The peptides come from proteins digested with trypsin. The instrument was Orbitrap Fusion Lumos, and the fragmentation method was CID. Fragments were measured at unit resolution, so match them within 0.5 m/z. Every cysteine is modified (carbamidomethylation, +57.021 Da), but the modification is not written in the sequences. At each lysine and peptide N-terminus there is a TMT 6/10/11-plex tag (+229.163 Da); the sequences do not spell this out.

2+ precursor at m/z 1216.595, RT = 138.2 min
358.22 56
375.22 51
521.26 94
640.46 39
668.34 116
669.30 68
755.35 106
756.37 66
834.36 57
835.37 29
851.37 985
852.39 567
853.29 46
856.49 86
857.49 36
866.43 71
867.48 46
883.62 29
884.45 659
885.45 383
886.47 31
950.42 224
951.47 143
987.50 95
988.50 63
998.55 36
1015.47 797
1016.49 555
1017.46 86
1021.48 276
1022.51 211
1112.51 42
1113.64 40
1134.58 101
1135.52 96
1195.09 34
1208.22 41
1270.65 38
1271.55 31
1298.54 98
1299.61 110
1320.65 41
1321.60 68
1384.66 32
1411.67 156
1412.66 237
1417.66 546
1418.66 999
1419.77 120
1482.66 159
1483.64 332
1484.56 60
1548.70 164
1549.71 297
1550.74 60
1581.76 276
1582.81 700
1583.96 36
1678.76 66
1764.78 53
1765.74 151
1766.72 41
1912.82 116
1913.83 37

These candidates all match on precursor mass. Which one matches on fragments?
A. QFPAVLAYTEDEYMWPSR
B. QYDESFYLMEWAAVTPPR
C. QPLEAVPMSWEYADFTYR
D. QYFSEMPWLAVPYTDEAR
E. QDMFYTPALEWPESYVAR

Candidate D, QYFSEMPWLAVPYTDEAR. For the b and y ions, the match counts are 2 for A, 6 for B, 3 for C, 21 for D and 5 for E.

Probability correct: 99%
Fragment annotation: b1+ at 358.22 | y3+ at 375.22 | b2+ at 521.26 | a3+ at 640.46 | b3+ at 668.34 | b4+ at 755.35 | b4+ 13C at 756.37 | y7-NH3+ at 834.36 | y7-NH3+ 13C at 835.37 | y7+ at 851.37 | y7+ 13C at 852.39 | a5+ at 856.49 | b5-H2O+ at 866.43 | b5+ at 884.45 | b5+ 13C at 885.45 | y8+ at 950.42 | y8+ 13C at 951.47 | a6+ at 987.50 | b6-NH3+ at 998.55 | b6+ at 1015.47 | b6+ 13C at 1016.49 | y9+ at 1021.48 | y9+ 13C at 1022.51 | b7+ at 1112.51 | y10+ at 1134.58 | a8+ at 1270.65 | b8+ at 1298.54 | y11+ at 1320.65 | b9+ at 1411.67 | y12+ at 1417.66 | b10+ at 1482.66 | y13+ at 1548.70 | b11+ at 1581.76 | b12+ at 1678.76 | y15+ at 1764.78